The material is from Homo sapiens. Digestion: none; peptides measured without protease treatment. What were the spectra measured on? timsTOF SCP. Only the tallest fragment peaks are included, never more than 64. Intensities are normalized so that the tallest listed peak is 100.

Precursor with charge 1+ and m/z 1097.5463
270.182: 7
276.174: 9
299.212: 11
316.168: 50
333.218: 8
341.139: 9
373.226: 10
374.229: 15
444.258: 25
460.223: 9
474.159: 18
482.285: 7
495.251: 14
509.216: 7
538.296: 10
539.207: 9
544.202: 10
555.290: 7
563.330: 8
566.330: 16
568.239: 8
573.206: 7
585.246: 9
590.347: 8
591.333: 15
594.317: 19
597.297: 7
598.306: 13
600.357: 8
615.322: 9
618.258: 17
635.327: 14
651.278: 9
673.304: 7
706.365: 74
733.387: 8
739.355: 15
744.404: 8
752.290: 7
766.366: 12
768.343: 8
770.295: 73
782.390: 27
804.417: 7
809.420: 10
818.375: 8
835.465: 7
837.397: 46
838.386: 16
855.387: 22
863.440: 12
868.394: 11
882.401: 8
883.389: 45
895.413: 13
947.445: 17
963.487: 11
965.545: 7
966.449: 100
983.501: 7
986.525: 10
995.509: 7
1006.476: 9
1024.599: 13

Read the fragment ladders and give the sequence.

Precursor m/z 1097.5463, charge 1+, neutral mass 1096.539 Da.

b series, N-terminal residue first, counted from a proton (1.007):
b ion 316.168: +315.161 = residues left unassigned
b ion 444.258: +128.090 = K
b ion 591.333: +147.075 = F
b ion 706.365: +115.032 = D
b ion 837.397: +131.032 = M
b ion 966.449: +129.052 = E
(MH+ - H2O) less the final b ion: 113.09 = L/I

That gives [315.161 Da]KFDMEL; these steps do not settle the rest. L = Leu or Ile.

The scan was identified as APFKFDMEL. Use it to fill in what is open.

APF accounts for the 315.161 gap (calc. 315.158).
The peptide's calculated mass is 1096.526 Da.

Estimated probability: 99%
What each peak is:
ion	m/z
y6+	782.390
b3+	316.168
b4+	444.258
b5+	591.333
b6+	706.365
b7+	837.397
b8+	966.449
a5+	563.330
PFK internal	373.226
PFKFD internal	635.327
PFKFDM internal	766.366
b7+ isotope	838.386